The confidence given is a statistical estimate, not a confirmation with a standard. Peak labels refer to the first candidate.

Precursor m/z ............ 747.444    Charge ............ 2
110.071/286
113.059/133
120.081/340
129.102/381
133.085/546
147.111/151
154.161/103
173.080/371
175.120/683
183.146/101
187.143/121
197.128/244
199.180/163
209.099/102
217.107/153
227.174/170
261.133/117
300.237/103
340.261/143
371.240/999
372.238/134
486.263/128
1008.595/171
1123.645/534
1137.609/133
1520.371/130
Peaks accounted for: 175.120 -> y1+; 371.240 -> y3+; 486.263 -> y4+; 227.174 -> b2+; 340.261 -> b3+; 1123.645 -> b10+; 1137.609 -> y10-NH3+; 199.180 -> a2+; 197.128 -> int. PV
Match: LLLLLNRGDDPVR, probability 90%
Chemical formula: C66H116N20O19
Matched intensity: 48%
Protein: NCK-interacting protein with SH3 domain (Nckipsd, Q9ESJ4)
Position in protein: 582-594
Residues whose order the peaks leave open: L4-D9, P11-V12

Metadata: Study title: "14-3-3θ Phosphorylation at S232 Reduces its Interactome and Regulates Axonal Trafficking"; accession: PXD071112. Source organism: Mus musculus. Sample details: material: cerebral cortex; genotype: Cre control; sex: female; time: 3 months of age; extract: anti-14-3-3θ immunoprecipitation. Protease used: trypsin. Setup: LTQ Orbitrap Velos, HCD.